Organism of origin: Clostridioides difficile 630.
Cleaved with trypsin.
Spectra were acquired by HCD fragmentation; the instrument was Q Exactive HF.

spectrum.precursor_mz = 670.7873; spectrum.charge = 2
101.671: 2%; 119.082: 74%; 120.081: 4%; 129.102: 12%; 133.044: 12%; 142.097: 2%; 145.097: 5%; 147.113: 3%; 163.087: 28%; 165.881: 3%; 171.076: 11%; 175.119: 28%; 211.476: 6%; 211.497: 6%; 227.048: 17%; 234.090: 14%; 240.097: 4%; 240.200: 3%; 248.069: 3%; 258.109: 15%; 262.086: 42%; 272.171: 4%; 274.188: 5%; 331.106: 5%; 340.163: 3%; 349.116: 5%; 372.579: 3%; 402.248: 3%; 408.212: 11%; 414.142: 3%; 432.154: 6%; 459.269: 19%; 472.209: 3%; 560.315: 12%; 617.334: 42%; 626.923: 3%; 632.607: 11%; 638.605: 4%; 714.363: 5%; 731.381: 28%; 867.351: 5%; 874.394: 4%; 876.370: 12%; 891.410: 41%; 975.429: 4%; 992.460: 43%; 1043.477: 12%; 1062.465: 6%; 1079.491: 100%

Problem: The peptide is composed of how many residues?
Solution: Length: 12 residues.

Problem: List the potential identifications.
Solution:
1. TC(cam)STC(cam)NGTGQVR (confident, 99%)

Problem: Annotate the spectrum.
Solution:
ion	m/z
y1+	175.119
y2+	274.188
y3+	402.248
y4+	459.269
y5+	560.315
y6+	617.334
y7+	731.381
y8+	891.410
y9+	992.460
y10+	1079.491
b2+	262.086
b3+	349.116
y9-NH3+	975.429
y10-NH3+	1062.465
b3-H2O+	331.106
b4-H2O+	432.154
a2+	234.090
int(C(cam)S)	248.069
imm(C(cam))	133.044

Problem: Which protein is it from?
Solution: Chaperone protein DnaJ (dnaJ, Q182E7), residues 170 to 181.

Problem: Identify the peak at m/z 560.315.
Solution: The ion at m/z 560.315 is y5+, corresponding to the last 5 residues (TGQVR), charge 1+.

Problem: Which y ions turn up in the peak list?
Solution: y1, y2, y3, y4, y5, y6, y7, y8, y9 and y10.

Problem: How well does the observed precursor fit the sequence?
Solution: The m/z calculates to 670.7877, so the error is -0.6 ppm.